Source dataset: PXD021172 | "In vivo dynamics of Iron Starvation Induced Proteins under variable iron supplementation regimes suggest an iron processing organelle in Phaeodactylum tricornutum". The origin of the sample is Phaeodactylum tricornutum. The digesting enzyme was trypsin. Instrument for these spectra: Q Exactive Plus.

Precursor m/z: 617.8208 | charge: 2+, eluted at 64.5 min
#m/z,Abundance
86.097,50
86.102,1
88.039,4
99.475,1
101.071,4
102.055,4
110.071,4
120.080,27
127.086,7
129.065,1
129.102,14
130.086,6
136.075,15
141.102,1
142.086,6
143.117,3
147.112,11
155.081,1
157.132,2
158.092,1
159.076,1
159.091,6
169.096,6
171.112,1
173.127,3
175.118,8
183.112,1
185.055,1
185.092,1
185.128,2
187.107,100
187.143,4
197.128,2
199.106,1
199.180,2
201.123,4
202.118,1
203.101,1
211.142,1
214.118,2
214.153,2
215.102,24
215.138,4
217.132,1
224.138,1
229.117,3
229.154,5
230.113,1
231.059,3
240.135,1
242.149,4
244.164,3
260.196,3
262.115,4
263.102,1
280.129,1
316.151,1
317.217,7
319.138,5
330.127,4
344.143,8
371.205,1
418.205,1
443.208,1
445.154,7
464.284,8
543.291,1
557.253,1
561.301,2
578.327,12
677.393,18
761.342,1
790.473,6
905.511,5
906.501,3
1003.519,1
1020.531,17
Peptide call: DVDDIVNFGIK (confident)
Modifications: none
Bond coverage: 9 of 10
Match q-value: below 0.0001
From protein: Pyruvate kinase (PK3, Q2TSW8)
Residues: 206-216
Species: Phaeodactylum tricornutum
Observed mass: 1233.627 Da
Order not fixed by the main ion series: D1-V2
Ions assigned:
- 86.097: imm. L/I
- 88.039: a1+
- 120.080: imm. F
- 129.102: y1-H2O+
- 130.086: y1-NH3+
- 143.117: int. GI-CO
- 147.112: y1+
- 171.112: int. GI
- 187.107: a2+
- 201.123: int. DI-CO
- 214.118: int. VN
- 215.102: b2+
- 229.117: int. DI
- 231.059: int. DD
- 260.196: y2+
- 262.115: int. NF
- 317.217: y3+
- 319.138: int. NFG
- 330.127: b3+
- 344.143: int. DDI
- 418.205: int. VNFG
- 443.208: int. VDDI
- 445.154: b4+
- 464.284: y4+
- 561.301: y5-NH3+
- 578.327: y5+
- 677.393: y6+
- 790.473: y7+
- 905.511: y8+
- 1020.531: y9+